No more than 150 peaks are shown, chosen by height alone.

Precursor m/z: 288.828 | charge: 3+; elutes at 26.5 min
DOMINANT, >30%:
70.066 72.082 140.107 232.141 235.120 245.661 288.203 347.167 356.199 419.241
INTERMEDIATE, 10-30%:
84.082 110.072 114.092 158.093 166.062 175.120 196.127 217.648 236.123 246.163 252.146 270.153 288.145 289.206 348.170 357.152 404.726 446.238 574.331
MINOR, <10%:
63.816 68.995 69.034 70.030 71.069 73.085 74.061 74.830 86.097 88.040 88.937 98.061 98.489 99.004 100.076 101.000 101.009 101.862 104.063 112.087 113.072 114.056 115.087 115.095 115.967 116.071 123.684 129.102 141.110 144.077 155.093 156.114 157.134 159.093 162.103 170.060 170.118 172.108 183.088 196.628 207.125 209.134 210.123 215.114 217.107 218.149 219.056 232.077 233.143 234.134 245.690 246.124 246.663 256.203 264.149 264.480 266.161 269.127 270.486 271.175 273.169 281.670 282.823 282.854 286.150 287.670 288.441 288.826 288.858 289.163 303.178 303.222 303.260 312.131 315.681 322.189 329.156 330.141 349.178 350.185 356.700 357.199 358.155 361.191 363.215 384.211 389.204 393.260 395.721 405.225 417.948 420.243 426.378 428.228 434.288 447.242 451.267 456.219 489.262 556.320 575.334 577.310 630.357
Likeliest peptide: PHK(+56.03)VDGR 90%
Monoisotopic mass: 863.4614 Da
Intensity explained: 48%
Backbone bonds with an ion: 6 of 6
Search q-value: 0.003
Observed mass: 863.462 Da
Peaks accounted for: Imm-P at 70.066, Imm-P isotope at 71.069, Imm-V at 72.082, Imm-V isotope at 73.085, Imm-D at 88.040, Imm-H at 110.072, Imm-R-NH3 at 112.087, y1-NH3 at 158.093, y1 at 175.120, a2 at 207.125, b3^2+ at 210.123, y2-NH3 at 215.114, b2-H2O at 217.107, y2 at 232.141, y2 isotope at 233.143, b2 at 235.120, b2 isotope at 236.123, p-H2O^3+ at 282.823, p^3+ at 288.826, y5^2+ at 315.681, int(HK(+56.03)) at 322.189, y3-H2O at 329.156, y3-NH3 at 330.141, y3 at 347.167, y3 isotope at 348.170, y6^2+ at 384.211, b3 at 419.241, b3 isotope at 420.243, y4-H2O at 428.228, y4 at 446.238, y4 isotope at 447.242, y5 at 630.357

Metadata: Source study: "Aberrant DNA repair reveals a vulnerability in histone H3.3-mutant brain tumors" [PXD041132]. Biological source: Homo sapiens. Experimental condition: strain: U2OS; material: cells (histone gel bands from total extract). Protease: trypsin. Tandem mass spectra were obtained on Q Exactive HF by means of HCD fragmentation.